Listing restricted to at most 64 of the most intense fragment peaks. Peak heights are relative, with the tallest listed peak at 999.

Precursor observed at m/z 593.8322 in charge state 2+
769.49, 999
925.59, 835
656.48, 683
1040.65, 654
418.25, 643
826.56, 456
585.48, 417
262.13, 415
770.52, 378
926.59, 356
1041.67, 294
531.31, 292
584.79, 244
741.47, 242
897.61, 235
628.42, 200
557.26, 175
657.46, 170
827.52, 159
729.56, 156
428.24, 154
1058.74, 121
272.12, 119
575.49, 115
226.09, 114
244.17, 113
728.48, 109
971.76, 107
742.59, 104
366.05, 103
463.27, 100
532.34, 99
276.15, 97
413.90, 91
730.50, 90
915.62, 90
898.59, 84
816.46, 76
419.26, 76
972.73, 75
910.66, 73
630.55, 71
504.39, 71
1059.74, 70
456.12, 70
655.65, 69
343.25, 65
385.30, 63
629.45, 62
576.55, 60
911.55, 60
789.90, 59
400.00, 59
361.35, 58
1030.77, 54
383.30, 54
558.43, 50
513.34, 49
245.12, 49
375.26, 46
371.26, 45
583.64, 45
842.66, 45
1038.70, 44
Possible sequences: {"RDVWVIGVDK": "99%"}
Mods: none; Share of listed intensity explained: 74%; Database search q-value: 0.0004; Protein match: ABC transporter guanosine-binding protein NupN (nupN, O05252); Protein positions: 252-261; Species: Bacillus subtilis; Precursor neutral mass: 1185.650 Da; Residues the ladder does not order: R1-D2
Identified fragments:
262.13  y(2)
361.35  y(3)
418.25  y(4)
531.31  y(5)
630.55  y(6)
816.46  y(7)
915.62  y(8)
272.12  b(2)
371.26  b(3)
557.26  b(4)
656.48  b(5)
769.49  b(6)
826.56  b(7)
413.90  b(7)^2
925.59  b(8)
463.27  b(8)^2
1040.65  b(9)
513.34  y(5)-H2O
628.42  a(5)
741.47  a(6)
244.17  a(2) or y(2)-H2O
897.61  a(8) or y(8)-H2O
584.79  precursor-H2O^2
419.26  y(4) iso1
532.34  y(5) iso1
558.43  b(4) iso1
657.46  b(5) iso1
770.52  b(6) iso1
827.52  b(7) iso1
926.59  b(8) iso1
1041.67  b(9) iso1

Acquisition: The specimen is from Bacillus subtilis subsp. subtilis str. 168. Experimental condition: strain: 168 trp+; material: cells (intracellular proteins); extract: Lys-C digest; method: LTQ Orbitrap Elite, CID. Frag. method: CID. Fragment tolerance: 0.5 m/z.